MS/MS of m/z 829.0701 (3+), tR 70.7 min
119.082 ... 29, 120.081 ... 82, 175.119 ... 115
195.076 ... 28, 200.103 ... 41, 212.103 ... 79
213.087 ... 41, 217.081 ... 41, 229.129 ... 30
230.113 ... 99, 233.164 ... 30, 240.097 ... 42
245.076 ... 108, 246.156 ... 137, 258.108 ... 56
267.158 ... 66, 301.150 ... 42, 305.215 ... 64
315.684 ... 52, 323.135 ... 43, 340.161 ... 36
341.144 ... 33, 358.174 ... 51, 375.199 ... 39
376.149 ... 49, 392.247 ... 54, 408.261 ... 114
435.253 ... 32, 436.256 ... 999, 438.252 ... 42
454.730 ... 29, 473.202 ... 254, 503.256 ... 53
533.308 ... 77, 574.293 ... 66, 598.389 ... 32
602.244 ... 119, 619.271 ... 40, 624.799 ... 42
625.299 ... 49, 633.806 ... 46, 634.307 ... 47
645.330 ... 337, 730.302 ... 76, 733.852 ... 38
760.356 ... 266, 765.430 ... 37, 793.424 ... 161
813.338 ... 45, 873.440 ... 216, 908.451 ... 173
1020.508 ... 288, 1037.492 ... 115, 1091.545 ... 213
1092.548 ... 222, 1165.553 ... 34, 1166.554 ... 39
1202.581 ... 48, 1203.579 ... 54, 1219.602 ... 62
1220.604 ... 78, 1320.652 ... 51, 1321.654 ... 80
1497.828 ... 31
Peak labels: 175.119: y1 | 246.156: y2 | 375.199: y3 | 503.256: y4 | 574.293: y5 | 645.330: y6 | 760.356: y7 | 873.440: y8 | 1020.508: y9 | 1091.545: y10 | 1219.602: y11 | 1320.652: y12 | 436.256: b1 | 533.308: b2 | 793.424: b4 | 908.451: b5 | 1037.492: b6 | 1165.553: b7 | 229.129: y2-17 | 358.174: y3-17 | 1202.581: y11-17 | 408.261: a1 | 765.430: a4 | 200.103: int(QA) | 212.103: int(QT-18) | 217.081: int(DE-28) | 230.113: int(QT) | 240.097: int(EQ-18) | 245.076: int(DE) | 258.108: int(EQ) | 301.150: int(TQA) | 376.149: int(PYD) | 473.202: int(PPYD) | 602.244: int(PPYDE) | 730.302: int(PPYDEQ) | 120.081: imm F | 305.215: cleaved tag | 1092.548: y10 M+1 | 1166.554: b7 M+1 | 1203.579: y11-17 M+1 | 1220.604: y11 M+1 | 1321.654: y12 M+1
Possible sequences:
1. [+304.2071]-MPPYDEQTQAFIDAAQEAR 0.99
Theoretical neutral mass: 2484.1916 Da | Precursor error: -1.2 ppm | Explained intensity: 86% | Cleavages seen: 17 of 18 | Species: Homo sapiens | Order not shown by the fragments: P3-Y4

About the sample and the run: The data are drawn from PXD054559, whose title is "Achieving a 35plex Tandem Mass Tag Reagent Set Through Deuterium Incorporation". The sample was prepared from Homo sapiens. Sample details: material: cells. The peptides come from proteins digested with trypsin. The data were collected using HCD fragmentation.